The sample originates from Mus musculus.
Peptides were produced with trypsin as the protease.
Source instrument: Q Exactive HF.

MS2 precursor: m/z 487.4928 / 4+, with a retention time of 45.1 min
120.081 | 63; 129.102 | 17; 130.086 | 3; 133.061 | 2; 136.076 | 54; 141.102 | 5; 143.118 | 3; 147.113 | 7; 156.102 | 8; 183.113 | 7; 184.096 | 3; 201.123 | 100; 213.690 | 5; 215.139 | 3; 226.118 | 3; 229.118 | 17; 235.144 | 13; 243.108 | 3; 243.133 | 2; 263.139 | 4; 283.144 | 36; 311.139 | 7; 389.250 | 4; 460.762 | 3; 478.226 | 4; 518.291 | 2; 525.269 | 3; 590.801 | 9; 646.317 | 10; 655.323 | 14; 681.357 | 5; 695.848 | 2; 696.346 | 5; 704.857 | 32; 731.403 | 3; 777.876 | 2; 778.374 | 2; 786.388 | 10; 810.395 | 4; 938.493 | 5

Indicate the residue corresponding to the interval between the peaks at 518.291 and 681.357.
The spacing of 163.066 matches tyrosine (Y), whose residue mass is 163.063.

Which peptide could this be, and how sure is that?
DIFYVENQKEYENKK
ID confidence: 0.99

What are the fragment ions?
y1 = 147.113, y3 = 389.250, y4 = 518.291, y5 = 681.357, y6 = 810.395, y7 = 938.493, y9 2+ = 590.801, y10 2+ = 655.323, y11 2+ = 704.857, y12 2+ = 786.388, b2 = 229.118, y1-H2O = 129.102, y1-NH3 = 130.086, y8-NH3 2+ = 525.269, y10-H2O 2+ = 646.317, y11-H2O 2+ = 695.848, y11-NH3 2+ = 696.346, y12-NH3 2+ = 777.876, a2 = 201.123, internal YV-CO = 235.144, internal NQ = 243.108, internal YV = 263.139, internal FY-CO = 283.144, internal FY = 311.139, immonium F = 120.081, immonium Y = 136.076, y12-NH3 2+ 13C = 778.374

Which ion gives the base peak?
The signal at m/z 201.123 is annotated a2: the first 2 residues (DI), charge 1+, minus CO.

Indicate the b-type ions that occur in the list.
b2.

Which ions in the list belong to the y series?
y1, y3, y4, y5, y6, y7, y9, y10, y11 and y12.

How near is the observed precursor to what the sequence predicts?
m/z calculated: 487.4928. Resulting error: 0.0 ppm.